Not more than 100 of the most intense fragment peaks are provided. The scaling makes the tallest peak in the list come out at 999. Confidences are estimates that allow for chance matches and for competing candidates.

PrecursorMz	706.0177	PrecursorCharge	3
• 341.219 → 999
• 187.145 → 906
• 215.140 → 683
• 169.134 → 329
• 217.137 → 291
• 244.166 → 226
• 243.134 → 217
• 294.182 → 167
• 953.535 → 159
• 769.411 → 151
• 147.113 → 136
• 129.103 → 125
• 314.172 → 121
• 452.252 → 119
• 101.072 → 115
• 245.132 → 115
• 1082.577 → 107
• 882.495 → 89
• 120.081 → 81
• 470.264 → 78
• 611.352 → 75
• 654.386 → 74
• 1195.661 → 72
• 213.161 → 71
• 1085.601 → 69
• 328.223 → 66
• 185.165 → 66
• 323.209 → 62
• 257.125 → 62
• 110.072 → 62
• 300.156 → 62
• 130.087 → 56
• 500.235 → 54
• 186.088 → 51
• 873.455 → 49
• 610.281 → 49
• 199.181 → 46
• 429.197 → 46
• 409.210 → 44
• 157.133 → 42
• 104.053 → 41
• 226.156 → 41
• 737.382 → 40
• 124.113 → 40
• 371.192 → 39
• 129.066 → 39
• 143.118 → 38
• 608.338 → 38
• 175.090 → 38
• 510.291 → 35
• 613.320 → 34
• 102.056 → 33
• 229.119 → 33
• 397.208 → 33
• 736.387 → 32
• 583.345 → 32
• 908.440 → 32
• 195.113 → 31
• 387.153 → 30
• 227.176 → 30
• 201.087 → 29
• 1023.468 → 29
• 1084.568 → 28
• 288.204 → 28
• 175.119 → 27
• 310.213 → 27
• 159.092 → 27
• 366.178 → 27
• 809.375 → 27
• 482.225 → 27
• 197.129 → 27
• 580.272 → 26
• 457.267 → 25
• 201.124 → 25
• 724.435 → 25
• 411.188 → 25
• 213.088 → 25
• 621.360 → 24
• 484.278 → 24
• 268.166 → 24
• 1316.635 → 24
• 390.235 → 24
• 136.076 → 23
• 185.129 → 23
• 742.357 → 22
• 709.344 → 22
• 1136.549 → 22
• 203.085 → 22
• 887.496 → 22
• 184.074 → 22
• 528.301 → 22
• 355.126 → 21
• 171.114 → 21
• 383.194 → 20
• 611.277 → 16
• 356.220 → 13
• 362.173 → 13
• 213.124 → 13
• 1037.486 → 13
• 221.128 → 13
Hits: {"IMAGQADLTDNLHDLVDFK": 0.90}
Modified residues: none
Mass error: +0.3 ppm
Explained intensity: 18%
Bonds covered: 8 of 18
Protein match: Large ribosomal subunit protein mL46 (mrpl17, Q7S1Z3)
Protein positions: 324-342
Measured neutral mass: 2115.031 Da
Residues whose order the peaks leave open: I1-M2, A3-L8, T9-L12, L15-V16
Fragment assignments: 147.11 = y1 | 294.18 = y2 | 409.21 = y3 | 621.36 = y5 | 736.39 = y6 | 873.46 = y7 | 1316.64 = y11 | 245.13 = b2 | 129.10 = y1-H2O | 130.09 = y1-NH3 | 1082.58 = y9-H2O | 217.14 = a2 | 101.07 = Imm-Q | 104.05 = Imm-M | 110.07 = Imm-H | 120.08 = Imm-F

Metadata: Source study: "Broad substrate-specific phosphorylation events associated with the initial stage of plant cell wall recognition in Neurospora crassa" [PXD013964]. Species: Neurospora crassa. Sample conditions: strain: FGSC 2489; genotype: wild type; medium: Vogel's salts, pre-grown on 2% sucrose; treatment: D-xylose; dose: 2 mM; time: 2 minute. Digestion was done with trypsin. Instrument of acquisition: Q Exactive.